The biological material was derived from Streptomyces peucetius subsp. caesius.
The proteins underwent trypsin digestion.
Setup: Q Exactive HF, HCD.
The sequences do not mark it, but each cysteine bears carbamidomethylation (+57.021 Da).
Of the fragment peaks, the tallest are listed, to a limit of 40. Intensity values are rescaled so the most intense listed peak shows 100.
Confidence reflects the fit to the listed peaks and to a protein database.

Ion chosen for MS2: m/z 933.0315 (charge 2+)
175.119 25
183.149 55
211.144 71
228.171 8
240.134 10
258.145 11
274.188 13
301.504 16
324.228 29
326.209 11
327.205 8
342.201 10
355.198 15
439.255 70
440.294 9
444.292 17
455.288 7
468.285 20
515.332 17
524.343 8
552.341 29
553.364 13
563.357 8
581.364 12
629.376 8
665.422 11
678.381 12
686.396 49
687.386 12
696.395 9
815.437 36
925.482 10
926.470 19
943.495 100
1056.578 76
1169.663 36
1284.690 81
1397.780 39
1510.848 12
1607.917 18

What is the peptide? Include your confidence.
SGLPLLDLIQEGNAGLVR
Estimated probability: 99%

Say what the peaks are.
175.119 [y1] | 274.188 [y2] | 444.292 [y4] | 515.332 [y5] | 629.376 [y6] | 686.396 [y7] | 815.437 [y8] | 943.495 [y9] | 1056.578 [y10] | 1169.663 [y11] | 1284.690 [y12] | 1397.780 [y13] | 1510.848 [y14] | 1607.917 [y15] | 258.145 [b3] | 355.198 [b4] | 468.285 [b5] | 581.364 [b6] | 696.395 [b7] | 925.482 [y9-H2O] | 926.470 [y9-NH3] | 240.134 [b3-H2O] | 563.357 [b6-H2O] | 678.381 [b7-H2O] | 327.205 [a4] | 183.149 [internal-LP-CO] | 211.144 [internal-LP] | 324.228 [internal-LPL] | 342.201 [internal-LLD] | 439.255 [internal-PLLD] | 455.288 [internal-LLDL] | 552.341 [internal-PLLDL] | 665.422 [internal-PLLDLI]

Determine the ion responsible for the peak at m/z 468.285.
The signal at m/z 468.285 is annotated b5: the first 5 residues (SGLPL), charge 1+.

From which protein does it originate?
RNA polymerase sigma factor (OGH68_15070, A0ABY6I6P4), residues 127 to 144.

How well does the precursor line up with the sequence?
The m/z should be 933.0282 in theory, so the error is +3.6 ppm.

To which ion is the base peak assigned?
That peak, m/z 943.495, is y9: the last 9 residues (QEGNAGLVR), charge 1+.